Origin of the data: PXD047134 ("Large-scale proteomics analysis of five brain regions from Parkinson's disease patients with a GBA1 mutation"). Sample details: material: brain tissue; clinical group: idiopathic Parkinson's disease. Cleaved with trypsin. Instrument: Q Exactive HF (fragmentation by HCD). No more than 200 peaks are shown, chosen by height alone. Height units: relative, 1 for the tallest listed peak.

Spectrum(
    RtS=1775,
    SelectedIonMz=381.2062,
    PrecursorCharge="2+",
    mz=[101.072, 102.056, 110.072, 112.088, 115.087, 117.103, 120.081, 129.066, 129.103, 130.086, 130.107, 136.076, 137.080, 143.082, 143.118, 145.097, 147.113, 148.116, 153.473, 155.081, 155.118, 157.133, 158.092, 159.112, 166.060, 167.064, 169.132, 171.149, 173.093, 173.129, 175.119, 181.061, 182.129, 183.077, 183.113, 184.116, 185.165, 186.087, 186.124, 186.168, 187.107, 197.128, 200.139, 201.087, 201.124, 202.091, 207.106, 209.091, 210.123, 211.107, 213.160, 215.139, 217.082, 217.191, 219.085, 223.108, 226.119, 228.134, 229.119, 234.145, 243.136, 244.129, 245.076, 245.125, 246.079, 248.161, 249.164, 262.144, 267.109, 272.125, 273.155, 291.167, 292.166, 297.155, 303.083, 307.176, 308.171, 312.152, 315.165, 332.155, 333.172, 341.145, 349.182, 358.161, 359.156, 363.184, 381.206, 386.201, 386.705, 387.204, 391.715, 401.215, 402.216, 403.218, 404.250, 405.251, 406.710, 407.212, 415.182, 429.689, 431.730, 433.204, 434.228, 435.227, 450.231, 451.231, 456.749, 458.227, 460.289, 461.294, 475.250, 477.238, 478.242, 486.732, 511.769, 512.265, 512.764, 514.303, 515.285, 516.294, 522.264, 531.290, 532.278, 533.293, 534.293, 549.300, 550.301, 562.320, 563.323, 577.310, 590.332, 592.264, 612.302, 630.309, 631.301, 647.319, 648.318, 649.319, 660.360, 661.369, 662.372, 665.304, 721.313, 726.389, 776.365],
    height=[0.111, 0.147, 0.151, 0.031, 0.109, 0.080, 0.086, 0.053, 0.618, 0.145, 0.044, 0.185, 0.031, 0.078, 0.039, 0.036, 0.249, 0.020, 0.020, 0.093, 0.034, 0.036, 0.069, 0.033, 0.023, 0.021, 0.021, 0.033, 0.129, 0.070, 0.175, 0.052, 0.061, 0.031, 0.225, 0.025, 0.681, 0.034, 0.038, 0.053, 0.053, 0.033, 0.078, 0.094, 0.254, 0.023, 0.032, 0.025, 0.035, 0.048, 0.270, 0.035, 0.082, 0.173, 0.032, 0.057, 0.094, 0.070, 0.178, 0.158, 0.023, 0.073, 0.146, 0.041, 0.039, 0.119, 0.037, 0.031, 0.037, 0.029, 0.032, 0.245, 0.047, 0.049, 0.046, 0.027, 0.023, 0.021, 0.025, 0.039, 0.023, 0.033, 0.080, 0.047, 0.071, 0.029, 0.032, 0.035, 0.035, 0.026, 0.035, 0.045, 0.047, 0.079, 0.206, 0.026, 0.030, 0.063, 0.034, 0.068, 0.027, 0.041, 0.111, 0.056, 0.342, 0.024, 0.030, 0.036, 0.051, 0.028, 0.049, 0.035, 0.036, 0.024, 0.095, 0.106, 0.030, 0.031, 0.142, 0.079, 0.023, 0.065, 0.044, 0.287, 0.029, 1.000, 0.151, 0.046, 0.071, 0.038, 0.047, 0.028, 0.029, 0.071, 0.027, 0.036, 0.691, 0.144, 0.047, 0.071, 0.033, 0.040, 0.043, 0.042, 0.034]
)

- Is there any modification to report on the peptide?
  Negative.

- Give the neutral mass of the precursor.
  760.398 Da [(m/z − 1.00728) × 2].

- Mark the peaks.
  y(1) = 147.113; y(2) = 234.145; y(3) = 291.167; y(4) = 404.250; y(5) = 533.293; y(6) = 648.318; b(2) = 229.119; b(3) = 358.161; y(1)-18 = 129.103; y(1)-17 = 130.086; y(3)-18 = 273.155; y(5)-18 = 515.285; y(6)-18 = 630.309; b(2)-18 = 211.107; a(2) = 201.124; parent^2+ = 381.206; internal-DELG = 415.182; immonium E = 102.056; y(1)-18 isotope = 130.107; y(1) isotope = 148.116; y(4) isotope = 405.251; y(5) isotope = 534.293; y(6) isotope = 649.319

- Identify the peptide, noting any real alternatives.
  LDELGSK
Reliability: 0.99
Could also be: none